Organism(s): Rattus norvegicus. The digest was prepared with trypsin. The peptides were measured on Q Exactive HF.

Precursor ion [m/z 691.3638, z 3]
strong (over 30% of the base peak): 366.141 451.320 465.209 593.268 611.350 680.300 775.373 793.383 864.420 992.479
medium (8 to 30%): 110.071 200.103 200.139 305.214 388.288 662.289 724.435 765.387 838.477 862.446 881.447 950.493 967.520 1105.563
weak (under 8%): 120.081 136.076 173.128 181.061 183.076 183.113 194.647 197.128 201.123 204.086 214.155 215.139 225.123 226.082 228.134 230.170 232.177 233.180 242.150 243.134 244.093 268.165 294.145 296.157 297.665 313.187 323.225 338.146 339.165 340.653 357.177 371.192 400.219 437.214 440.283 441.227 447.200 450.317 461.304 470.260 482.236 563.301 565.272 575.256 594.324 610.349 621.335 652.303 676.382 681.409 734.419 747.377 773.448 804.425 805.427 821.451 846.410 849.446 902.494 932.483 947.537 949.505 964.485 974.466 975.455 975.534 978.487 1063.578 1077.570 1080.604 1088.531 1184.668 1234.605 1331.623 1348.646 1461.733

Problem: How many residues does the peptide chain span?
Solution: The peptide has 15 residues.

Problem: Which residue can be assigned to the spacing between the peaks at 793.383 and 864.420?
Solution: A gap of 71.037 fits alanine (A), residue mass 71.037.

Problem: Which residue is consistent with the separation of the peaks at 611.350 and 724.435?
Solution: Subtraction gives 113.085, which matches the residue mass of leucine or isoleucine (L/I) (113.084).

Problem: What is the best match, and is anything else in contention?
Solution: [Acetyl]-ADHVQSLAQLENLC[Carbamidomethyl]K[TMTpro] - confident

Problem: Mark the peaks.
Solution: 110.07: imm H, 173.13: int(SL-CO), 183.11: int(SL-H2O), 200.10: int(AQ), 200.14: int(VQ-CO), 201.12: int(SL), 214.16: int(QL-CO), 215.14: int(LE-CO), 225.12: int(LE-H2O), 226.08: int(EN-H2O), 228.13: int(VQ), 242.15: int(QL), 243.13: int(LE), 244.09: int(EN), 297.67: y2-NH3++, 305.21: tag ion, 313.19: int(LAQ), 338.15: a3, 339.17: int(LEN-H2O), 340.65: b6++, 357.18: int(LEN), 366.14: b3, 371.19: int(QLE), 400.22: int(QSLA), 437.21: a4, 447.20: b4-H2O, 451.32: y1, 465.21: b4, 470.26: int(LENL), 565.27: a5, 575.26: b5-H2O, 593.27: b5, 594.32: y2-NH3, 611.35: y2, 652.30: a6, 662.29: b6-H2O, 680.30: b6, 724.44: y3, 765.39: a7, 775.37: b7-H2O, 793.38: b7, 821.45: y4-NH3, 838.48: y4, 846.41: b8-H2O, 864.42: b8, 949.51: y5-H2O, 950.49: y5-NH3, 964.49: a9, 967.52: y5, 974.47: b9-H2O, 975.46: b9-NH3, 992.48: b9, 1063.58: y6-NH3, 1077.57: a10, 1080.60: y6, 1088.53: b10-NH3, 1105.56: b10, 1234.61: b11, 1331.62: b12-NH3, 1348.65: b12, 1461.73: b13